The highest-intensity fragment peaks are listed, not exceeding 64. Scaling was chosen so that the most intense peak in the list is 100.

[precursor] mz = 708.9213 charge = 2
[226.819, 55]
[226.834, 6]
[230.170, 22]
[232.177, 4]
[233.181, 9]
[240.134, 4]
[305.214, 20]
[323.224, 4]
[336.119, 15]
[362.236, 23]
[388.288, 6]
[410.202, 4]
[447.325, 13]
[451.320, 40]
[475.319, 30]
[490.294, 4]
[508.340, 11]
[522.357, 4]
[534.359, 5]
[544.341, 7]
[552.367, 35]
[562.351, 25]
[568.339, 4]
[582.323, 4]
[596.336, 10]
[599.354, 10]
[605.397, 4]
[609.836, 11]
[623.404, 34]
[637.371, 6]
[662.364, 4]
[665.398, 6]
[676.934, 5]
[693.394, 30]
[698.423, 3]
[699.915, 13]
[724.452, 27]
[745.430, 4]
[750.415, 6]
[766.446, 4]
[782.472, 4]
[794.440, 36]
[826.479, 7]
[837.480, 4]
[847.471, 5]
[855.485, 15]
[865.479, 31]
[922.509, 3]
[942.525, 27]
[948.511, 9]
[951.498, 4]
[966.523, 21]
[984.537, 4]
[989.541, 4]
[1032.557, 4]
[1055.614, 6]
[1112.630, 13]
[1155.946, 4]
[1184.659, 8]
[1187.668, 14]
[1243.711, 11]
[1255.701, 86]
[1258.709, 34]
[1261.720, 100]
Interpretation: (tmtpro)-GLSMTATK(tmtpro) [99%]
PTMs: a TMTpro tag on the N-terminus and a TMTpro tag on K8; Formula: C49[13C]14H111N11[15N]4O18S; Calculated mass: 1415.8303 Da; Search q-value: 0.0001; Protein match: Xanthine dehydrogenase, C-terminal subunit (xdhB, Q6MJY2)
Annotated peaks: 305.21 tag ion, 362.24 b1, 447.33 a2, 451.32 y1, 475.32 b2, 534.36 a3, 544.34 b3-H2O, 552.37 y2, 562.35 b3, 605.40 y3-H2O, 623.40 y3, 665.40 a4, 693.39 b4, 699.92 p-H2O^2+, 724.45 y4, 766.45 a5, 794.44 b5, 837.48 y5-H2O, 847.47 b6-H2O, 855.49 y5, 865.48 b6, 942.53 y6, 948.51 b7-H2O, 966.52 b7, 1055.61 y7

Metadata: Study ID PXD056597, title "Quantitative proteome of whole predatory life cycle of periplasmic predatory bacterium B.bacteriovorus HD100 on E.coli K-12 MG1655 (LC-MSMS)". Source organism: Bdellovibrio bacteriovorus HD100. Conditions of this sample: strain: HD100 and K-12 MG1655; material: cell pellet; genotype: wild type; medium: Ca/HEPES buffer. Enzyme: trypsin. Instrument used: Orbitrap Fusion Lumos.